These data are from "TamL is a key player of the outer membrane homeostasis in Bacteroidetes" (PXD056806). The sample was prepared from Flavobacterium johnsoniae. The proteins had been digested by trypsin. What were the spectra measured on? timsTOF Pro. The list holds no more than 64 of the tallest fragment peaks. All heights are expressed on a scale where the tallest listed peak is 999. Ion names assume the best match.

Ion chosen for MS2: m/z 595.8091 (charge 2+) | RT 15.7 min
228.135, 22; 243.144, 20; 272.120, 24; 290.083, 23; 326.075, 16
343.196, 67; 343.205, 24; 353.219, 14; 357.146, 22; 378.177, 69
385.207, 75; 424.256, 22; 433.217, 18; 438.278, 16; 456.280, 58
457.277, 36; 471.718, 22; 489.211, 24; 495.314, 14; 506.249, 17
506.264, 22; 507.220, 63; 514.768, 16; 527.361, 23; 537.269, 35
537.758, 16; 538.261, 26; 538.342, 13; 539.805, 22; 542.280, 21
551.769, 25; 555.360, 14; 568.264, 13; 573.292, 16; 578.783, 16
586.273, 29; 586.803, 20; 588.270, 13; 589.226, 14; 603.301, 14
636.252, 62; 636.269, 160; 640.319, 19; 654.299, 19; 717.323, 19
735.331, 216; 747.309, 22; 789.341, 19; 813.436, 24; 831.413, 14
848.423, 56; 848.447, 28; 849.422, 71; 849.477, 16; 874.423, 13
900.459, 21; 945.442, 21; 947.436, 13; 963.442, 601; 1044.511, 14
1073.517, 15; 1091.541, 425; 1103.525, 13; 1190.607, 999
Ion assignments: 343.20 is b3+ | 378.18 is y3+ | 438.28 is b4-H2O+ | 456.28 is b4+ | 489.21 is y4-H2O+ | 507.22 is y4+ | 537.27 is y9-H2O++ | 537.76 is y9-NH3++ | 555.36 is b5+ | 586.80 is p-H2O++ | 636.27 is y5+ | 717.32 is y6-H2O+ | 735.33 is y6+ | 813.44 is b7+ | 848.42 is y7+ | 945.44 is y8-H2O+ | 963.44 is y8+ | 1044.51 is b9+ | 1073.52 is y9-H2O+ | 1091.54 is y9+ | 1190.61 is p+
Top candidate: VKDLVEEC(cam)AK (99%)
Formula: C50H87N13O18S; Monoisotopic mass: 1189.6013 Da; Precursor error: +2.0 ppm; Explained intensity: 75%; Neutral mass: 1189.604 Da